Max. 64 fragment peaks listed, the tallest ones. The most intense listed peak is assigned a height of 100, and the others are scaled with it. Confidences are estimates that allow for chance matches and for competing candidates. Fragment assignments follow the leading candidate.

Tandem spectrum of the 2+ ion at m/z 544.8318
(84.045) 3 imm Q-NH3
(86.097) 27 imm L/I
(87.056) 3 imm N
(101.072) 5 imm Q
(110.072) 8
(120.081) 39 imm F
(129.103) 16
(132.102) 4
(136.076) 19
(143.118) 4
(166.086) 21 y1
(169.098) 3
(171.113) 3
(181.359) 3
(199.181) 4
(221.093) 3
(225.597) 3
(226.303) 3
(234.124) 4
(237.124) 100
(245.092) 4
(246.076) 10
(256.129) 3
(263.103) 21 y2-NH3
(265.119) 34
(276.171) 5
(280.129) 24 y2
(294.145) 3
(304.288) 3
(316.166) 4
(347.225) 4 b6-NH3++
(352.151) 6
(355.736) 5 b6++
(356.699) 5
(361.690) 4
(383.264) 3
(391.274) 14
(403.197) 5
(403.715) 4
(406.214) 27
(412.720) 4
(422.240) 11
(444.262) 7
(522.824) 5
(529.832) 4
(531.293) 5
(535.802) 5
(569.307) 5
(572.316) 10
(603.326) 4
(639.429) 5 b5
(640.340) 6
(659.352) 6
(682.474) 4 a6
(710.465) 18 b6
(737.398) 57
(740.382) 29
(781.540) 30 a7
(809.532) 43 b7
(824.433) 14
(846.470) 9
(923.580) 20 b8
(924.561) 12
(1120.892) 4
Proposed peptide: KRILQAVNF
Assignment confidence: firm
Mods: none; Molecular formula: C50H85N15O12; Precursor error: -1.1 ppm; Intensity explained: 35%; Bonds covered: 4 of 8; Neutral mass: 1087.649 Da
Probably mixed in: TYSPAFKQF (2+), giving b2 265.119, y2 294.145, b3 352.151, y3 422.240, y4 569.307, y5 640.340, y6 737.398, y7 824.433

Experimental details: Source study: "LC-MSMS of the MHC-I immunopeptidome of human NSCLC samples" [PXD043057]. The sample analysed here came from Homo sapiens. Experimental condition: material: lung tumor tissue; clinical group: non-small cell lung carcinoma; extract: MHC class I immunoprecipitation (W6/32), eluted peptides. Enzyme: none (no digestion step). Acquired on orbitrap.